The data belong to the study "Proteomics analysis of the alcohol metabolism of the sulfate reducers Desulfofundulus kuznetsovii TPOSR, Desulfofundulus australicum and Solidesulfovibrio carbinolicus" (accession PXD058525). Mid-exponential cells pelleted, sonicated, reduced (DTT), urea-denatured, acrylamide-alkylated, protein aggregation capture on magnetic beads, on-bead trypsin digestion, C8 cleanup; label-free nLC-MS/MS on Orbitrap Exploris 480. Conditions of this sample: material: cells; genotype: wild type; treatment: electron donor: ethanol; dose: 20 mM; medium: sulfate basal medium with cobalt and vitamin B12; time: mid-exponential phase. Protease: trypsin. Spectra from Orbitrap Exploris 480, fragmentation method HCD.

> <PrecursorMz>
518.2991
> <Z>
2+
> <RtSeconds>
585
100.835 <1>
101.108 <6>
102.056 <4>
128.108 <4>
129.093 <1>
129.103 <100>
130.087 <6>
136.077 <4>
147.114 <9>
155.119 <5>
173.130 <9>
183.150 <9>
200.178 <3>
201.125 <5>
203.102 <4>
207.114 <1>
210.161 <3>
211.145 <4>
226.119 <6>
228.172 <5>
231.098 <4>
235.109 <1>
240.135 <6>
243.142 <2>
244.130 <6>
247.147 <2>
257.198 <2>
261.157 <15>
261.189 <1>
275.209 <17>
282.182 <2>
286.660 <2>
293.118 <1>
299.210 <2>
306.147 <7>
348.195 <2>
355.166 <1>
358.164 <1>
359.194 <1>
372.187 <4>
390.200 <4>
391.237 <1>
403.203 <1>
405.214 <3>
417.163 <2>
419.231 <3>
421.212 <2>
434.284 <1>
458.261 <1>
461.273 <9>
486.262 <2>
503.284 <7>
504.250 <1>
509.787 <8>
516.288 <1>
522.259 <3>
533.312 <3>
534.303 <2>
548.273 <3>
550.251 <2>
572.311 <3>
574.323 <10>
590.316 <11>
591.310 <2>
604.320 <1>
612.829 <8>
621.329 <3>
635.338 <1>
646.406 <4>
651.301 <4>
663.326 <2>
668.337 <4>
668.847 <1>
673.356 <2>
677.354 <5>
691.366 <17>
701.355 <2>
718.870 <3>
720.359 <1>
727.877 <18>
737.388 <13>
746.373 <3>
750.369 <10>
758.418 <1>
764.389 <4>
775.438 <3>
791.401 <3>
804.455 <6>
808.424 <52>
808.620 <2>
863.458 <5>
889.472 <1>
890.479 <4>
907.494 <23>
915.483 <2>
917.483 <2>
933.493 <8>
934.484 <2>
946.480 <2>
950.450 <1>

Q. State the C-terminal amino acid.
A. Residue: lysine (K).

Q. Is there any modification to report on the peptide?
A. Nope.

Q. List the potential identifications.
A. {"KVAYALENK": "99%"}

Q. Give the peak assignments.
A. 129.103 (y1-H2O) | 808.424 (y7) | 907.494 (y8) | 261.157 (y2) | 737.388 (y6) | 574.323 (y5) | 147.114 (y1) | 509.787 (precursor-NH3²⁺) | 306.147 (int AYA) | 503.284 (y4) | 244.130 (y2-NH3) | 130.087 (y1-NH3) | 101.108 (a1) | 228.172 (b2) | 372.187 (y3-H2O) | 102.056 (imm. E) | 136.077 (imm. Y) | 211.145 (b2-NH3) | 390.200 (y3) | 419.231 (int AYAL) | 775.438 (b7) | 210.161 (b2-H2O) | 791.401 (y7-NH3) | 200.178 (a2) | 533.312 (b5) | 405.214 (int VAYA) | 299.210 (b3) | 282.182 (b3-NH3) | 243.142 (y4-H2O²⁺) | 486.262 (y4-NH3) | 348.195 (int YAL) | 720.359 (y6-NH3) | 516.288 (b5-NH3) | 758.418 (b7-NH3)
Likely co-fragmented peptide: VTEKYELTEADKK (3+), giving 201.125 (b2) | 275.209 (y2) | 458.261 (b4) | 461.273 (y4) | 590.316 (y5) | 621.329 (b5) | 691.366 (y6) | 750.369 (b6) | 804.455 (y7) | 863.458 (b7) | 933.493 (y8)